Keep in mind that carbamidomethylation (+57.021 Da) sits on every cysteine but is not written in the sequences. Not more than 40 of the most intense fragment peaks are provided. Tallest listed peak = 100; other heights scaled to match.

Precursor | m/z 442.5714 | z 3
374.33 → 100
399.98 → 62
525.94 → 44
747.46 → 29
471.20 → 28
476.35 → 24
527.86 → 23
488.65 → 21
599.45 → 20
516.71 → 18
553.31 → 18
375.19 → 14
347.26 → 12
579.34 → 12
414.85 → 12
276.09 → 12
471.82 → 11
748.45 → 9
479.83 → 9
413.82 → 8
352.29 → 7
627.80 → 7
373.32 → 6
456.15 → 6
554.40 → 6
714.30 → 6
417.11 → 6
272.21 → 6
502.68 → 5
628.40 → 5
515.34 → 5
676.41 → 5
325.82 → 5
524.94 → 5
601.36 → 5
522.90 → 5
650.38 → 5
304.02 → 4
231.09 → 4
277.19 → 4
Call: AGFVGM(+15.99)PPPALPR - confident
Mods: oxidation on M6
Mass error: -2.9 ppm
Backbone bonds with an ion: 10 of 12
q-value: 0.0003
Protein match: Rho guanine nucleotide exchange factor 2 (Arhgef2, Q60875)
Taxon: Mus musculus
Neutral mass: 1324.692 Da
Fragment assignments: y2 = 272.21, y4 = 456.15, y5 = 553.31, y6 = 650.38, y6^2+ = 325.82, y7 = 747.46, y7^2+ = 374.33, y9^2+ = 476.35, y10^2+ = 525.94, y11^2+ = 599.45, y12^2+ = 627.80, b3 = 276.09, b6 = 579.34, b7 = 676.41, b10^2+ = 471.20, b11^2+ = 527.86, y5 isotope = 554.40, y7 isotope = 748.45

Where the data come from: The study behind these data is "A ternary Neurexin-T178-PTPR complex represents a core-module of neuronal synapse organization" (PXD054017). The study covers Mus musculus and Rattus norvegicus. Protease: trypsin. Frag. method: CID. Expect fragment mass errors of up to 0.5 m/z.